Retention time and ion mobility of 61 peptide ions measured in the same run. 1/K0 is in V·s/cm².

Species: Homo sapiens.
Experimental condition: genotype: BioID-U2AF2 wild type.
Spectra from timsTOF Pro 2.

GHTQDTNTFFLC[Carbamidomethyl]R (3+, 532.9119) RT 53.3 min; 1/K0 = 0.824
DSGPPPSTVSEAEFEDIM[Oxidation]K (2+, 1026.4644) RT 66.1 min; 1/K0 = 1.226
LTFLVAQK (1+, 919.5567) RT 59.1 min; 1/K0 = 1.252
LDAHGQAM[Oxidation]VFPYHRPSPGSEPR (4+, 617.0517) RT 41.8 min; 1/K0 = 0.955
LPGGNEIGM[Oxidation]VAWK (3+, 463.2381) RT 59.5 min; 1/K0 = 0.785
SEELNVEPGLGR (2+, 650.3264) RT 54.3 min; 1/K0 = 0.967
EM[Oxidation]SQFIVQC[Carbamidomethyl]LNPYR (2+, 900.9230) RT 73.6 min; 1/K0 = 1.127
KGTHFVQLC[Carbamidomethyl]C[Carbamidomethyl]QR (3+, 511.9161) RT 30.4 min; 1/K0 = 0.824
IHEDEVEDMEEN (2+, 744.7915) RT 43.4 min; 1/K0 = 1.012
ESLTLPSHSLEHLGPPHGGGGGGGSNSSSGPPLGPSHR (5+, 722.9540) RT 56.4 min; 1/K0 = 1.036
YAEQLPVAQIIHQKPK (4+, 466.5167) RT 58.0 min; 1/K0 = 0.792
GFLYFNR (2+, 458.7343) RT 63.8 min; 1/K0 = 0.840
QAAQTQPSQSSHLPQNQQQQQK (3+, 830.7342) RT 23.7 min; 1/K0 = 0.931
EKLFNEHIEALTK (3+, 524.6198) RT 53.8 min; 1/K0 = 0.885
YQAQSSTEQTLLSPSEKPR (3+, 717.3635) RT 46.0 min; 1/K0 = 1.003
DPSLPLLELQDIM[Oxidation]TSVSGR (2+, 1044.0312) RT 99.4 min; 1/K0 = 1.234
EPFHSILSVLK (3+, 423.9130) RT 76.3 min; 1/K0 = 0.824
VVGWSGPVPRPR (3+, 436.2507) RT 50.8 min; 1/K0 = 0.762
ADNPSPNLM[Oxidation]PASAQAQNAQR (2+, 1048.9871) RT 41.0 min; 1/K0 = 1.194
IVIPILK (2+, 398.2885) RT 72.3 min; 1/K0 = 0.798
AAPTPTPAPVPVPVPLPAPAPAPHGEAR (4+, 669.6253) RT 77.4 min; 1/K0 = 0.977
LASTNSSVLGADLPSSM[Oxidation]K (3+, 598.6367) RT 58.2 min; 1/K0 = 0.932
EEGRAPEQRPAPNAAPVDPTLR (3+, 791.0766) RT 42.6 min; 1/K0 = 0.949
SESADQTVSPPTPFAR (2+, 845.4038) RT 57.6 min; 1/K0 = 1.032
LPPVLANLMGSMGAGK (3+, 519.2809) RT 95.3 min; 1/K0 = 0.871
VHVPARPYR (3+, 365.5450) RT 25.7 min; 1/K0 = 0.749
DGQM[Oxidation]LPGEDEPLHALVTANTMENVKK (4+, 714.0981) RT 71.4 min; 1/K0 = 0.972
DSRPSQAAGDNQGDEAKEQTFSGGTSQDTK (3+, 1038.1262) RT 31.0 min; 1/K0 = 1.044
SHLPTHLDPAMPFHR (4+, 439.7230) RT 53.1 min; 1/K0 = 0.792
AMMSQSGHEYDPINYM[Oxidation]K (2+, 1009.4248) RT 50.6 min; 1/K0 = 1.228
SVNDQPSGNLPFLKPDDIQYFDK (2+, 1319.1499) RT 84.1 min; 1/K0 = 1.340
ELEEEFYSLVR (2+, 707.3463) RT 81.0 min; 1/K0 = 0.989
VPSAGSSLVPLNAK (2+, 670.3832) RT 58.1 min; 1/K0 = 0.987
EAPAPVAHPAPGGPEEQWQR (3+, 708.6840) RT 48.0 min; 1/K0 = 0.922
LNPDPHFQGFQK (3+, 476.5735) RT 49.9 min; 1/K0 = 0.857
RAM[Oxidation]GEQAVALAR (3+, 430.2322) RT 29.2 min; 1/K0 = 0.807
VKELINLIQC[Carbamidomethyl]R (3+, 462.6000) RT 61.9 min; 1/K0 = 0.788
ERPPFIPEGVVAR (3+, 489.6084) RT 61.1 min; 1/K0 = 0.840
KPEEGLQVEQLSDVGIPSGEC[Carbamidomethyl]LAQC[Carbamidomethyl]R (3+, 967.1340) RT 74.8 min; 1/K0 = 1.066
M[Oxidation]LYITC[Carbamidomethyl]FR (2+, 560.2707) RT 52.7 min; 1/K0 = 0.915
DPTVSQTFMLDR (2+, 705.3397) RT 67.0 min; 1/K0 = 1.007
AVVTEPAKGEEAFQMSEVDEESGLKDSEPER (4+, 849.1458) RT 61.9 min; 1/K0 = 1.067
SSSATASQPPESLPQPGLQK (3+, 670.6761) RT 54.1 min; 1/K0 = 0.907
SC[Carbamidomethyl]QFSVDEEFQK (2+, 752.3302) RT 56.9 min; 1/K0 = 1.018
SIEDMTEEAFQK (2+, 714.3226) RT 64.6 min; 1/K0 = 1.008
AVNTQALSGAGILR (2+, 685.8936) RT 61.7 min; 1/K0 = 1.003
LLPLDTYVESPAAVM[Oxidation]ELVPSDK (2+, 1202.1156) RT 93.9 min; 1/K0 = 1.326
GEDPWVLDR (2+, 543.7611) RT 59.8 min; 1/K0 = 0.886
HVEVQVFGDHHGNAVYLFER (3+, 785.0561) RT 64.4 min; 1/K0 = 1.006
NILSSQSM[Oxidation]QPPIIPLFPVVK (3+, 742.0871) RT 98.2 min; 1/K0 = 0.902
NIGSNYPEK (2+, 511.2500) RT 33.6 min; 1/K0 = 0.873
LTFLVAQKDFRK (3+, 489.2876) RT 54.6 min; 1/K0 = 0.819
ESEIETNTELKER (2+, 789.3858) RT 34.5 min; 1/K0 = 1.090
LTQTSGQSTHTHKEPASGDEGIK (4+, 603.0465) RT 14.0 min; 1/K0 = 0.936
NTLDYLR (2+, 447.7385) RT 50.0 min; 1/K0 = 0.849
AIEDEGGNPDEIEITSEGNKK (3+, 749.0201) RT 49.6 min; 1/K0 = 1.015
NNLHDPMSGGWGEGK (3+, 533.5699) RT 47.3 min; 1/K0 = 0.815
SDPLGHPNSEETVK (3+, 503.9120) RT 31.2 min; 1/K0 = 0.851
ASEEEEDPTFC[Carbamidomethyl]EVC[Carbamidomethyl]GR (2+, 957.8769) RT 52.1 min; 1/K0 = 1.129
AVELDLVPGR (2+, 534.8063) RT 64.2 min; 1/K0 = 0.886
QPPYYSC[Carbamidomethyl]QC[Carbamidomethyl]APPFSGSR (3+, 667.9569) RT 57.0 min; 1/K0 = 0.916